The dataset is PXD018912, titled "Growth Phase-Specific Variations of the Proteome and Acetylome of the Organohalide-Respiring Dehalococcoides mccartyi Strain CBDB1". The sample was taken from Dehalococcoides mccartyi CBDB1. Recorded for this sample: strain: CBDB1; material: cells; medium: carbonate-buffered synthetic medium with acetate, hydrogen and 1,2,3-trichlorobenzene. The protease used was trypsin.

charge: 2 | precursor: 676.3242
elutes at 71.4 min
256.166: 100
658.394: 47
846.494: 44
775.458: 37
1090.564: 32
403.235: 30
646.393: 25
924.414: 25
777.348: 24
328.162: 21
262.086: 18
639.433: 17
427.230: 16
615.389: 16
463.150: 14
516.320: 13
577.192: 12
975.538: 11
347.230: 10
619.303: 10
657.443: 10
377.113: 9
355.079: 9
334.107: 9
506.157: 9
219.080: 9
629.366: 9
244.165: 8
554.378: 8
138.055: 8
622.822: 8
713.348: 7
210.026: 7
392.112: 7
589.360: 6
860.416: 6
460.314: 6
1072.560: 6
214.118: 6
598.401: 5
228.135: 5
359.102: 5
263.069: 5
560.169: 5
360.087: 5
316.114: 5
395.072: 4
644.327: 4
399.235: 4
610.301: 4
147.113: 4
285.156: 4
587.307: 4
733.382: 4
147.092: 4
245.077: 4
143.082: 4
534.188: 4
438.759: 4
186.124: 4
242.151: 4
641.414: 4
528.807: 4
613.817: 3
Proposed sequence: [Carbamyl]-AM[Oxidation]DEAVSELSLK [more likely than not, 80%]
Neutral mass: 1350.634 Da
Explained peaks: 147.113 y(1), 347.230 y(3), 460.314 y(4), 589.360 y(5), 775.458 y(7), 846.494 y(8), 975.538 y(9), 1090.564 y(10), 619.303 y(11)^2, 262.086 b(2), 377.113 b(3), 506.157 b(4), 577.192 b(5), 1072.560 y(10)-H2O, 587.307 y(11)-CH4SO^2, 610.301 y(11)-H2O^2, 359.102 b(3)-H2O, 644.327 precursor-CH4SO^2, 316.114 int. DEA, 392.112 int. M[Oxidation]DE, 463.150 int. M[Oxidation]DEA